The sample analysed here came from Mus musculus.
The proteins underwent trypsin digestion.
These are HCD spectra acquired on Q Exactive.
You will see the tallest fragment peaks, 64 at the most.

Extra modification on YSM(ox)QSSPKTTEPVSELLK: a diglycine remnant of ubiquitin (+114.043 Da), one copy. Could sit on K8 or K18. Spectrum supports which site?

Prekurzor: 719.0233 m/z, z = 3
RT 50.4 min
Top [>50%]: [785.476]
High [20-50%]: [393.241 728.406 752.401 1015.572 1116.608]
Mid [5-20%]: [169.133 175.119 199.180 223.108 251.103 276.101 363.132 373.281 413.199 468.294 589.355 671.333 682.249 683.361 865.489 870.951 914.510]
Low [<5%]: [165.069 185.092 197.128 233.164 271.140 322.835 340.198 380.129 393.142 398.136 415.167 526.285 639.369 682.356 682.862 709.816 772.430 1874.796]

Evidence: y7²⁺ at 393.241, y7 at 785.476 and y9 at 1015.572. Fits K8. Does not fit K18. YSM(ox)QSSPK(gg)TTEPVSELLK, with K8 as the site.

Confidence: 0.99
Matched peaks:
- y3 +LLK, 373.28
- y5 +SE, 589.36
- y7 +PV, 785.48
- y7²⁺, 393.24
- y8 +E, 914.51
- y9 +T, 1015.57
- y10 +T, 1116.61
- y12²⁺ +PK(gg), 728.41
- b2 +YS, 251.10
- b3 +M(ox), 398.14
- y15-NH3²⁺, 870.95
- b3-H2O, 380.13
- b6-H2O, 682.25
- a2, 223.11
- internal-PV-CO, 169.13
- internal-SP, 185.09
- internal-PV, 197.13
- internal-M(ox)Q, 276.10
- internal-PK(gg), 340.20
- internal-SM(ox)Q, 363.13
- internal-PVSEL, 526.29
- internal-PVSELL, 639.37
- internal-PK(gg)TTE, 671.33